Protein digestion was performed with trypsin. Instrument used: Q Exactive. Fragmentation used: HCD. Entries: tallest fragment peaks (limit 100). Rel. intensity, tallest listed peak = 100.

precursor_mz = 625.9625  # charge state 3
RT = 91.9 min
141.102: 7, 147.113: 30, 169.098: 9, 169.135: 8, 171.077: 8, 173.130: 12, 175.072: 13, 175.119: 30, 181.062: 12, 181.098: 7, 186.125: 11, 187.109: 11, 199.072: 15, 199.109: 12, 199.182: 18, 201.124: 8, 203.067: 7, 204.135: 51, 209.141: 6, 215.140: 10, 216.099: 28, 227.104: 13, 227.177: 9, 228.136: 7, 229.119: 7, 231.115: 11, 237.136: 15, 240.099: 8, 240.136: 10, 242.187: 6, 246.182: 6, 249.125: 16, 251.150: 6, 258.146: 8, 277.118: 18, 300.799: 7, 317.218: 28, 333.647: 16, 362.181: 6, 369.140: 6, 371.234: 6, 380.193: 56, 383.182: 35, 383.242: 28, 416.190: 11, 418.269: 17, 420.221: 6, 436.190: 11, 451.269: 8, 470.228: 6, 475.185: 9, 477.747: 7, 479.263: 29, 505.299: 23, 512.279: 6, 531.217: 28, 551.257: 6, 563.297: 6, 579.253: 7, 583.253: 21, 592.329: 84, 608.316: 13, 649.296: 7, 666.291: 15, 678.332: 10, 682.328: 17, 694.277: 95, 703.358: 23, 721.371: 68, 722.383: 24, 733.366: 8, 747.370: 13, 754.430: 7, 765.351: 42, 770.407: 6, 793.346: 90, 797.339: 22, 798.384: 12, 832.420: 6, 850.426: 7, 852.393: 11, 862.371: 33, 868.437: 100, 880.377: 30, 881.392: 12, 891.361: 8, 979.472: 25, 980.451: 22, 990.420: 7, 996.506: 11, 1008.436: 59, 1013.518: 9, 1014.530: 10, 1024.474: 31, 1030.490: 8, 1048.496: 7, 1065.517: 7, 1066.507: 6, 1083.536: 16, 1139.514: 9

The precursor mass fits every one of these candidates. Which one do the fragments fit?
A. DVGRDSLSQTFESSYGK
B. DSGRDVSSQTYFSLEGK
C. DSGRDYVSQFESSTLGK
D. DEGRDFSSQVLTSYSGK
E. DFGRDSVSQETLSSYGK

Option C, DSGRDYVSQFESSTLGK. b and y ion matches: 2 for A, 5 for B, 17 for C, 3 for D and 2 for E.

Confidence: 99%
Labelled peaks: 147.113 is y1; 175.072 is a2; 186.125 is y2-H2O; 187.109 is y2-NH3; 201.124 is y4-NH3^2; 203.067 is b2; 204.135 is y2; 215.140 is internal-TL; 216.099 is internal-SQ; 249.125 is internal-FE-CO; 277.118 is internal-FE; 317.218 is y3; 416.190 is b4; 418.269 is y4; 505.299 is y5; 531.217 is b5; 592.329 is y6; 694.277 is b6; 703.358 is y7-H2O; 721.371 is y7; 765.351 is a7; 793.346 is b7; 850.426 is y8-H2O; 862.371 is b8-H2O; 868.437 is y8; 880.377 is b8; 979.472 is y9-NH3; 990.420 is b9-H2O; 996.506 is y9; 1008.436 is b9; 1065.517 is y10-H2O; 1066.507 is y10-NH3; 1083.536 is y10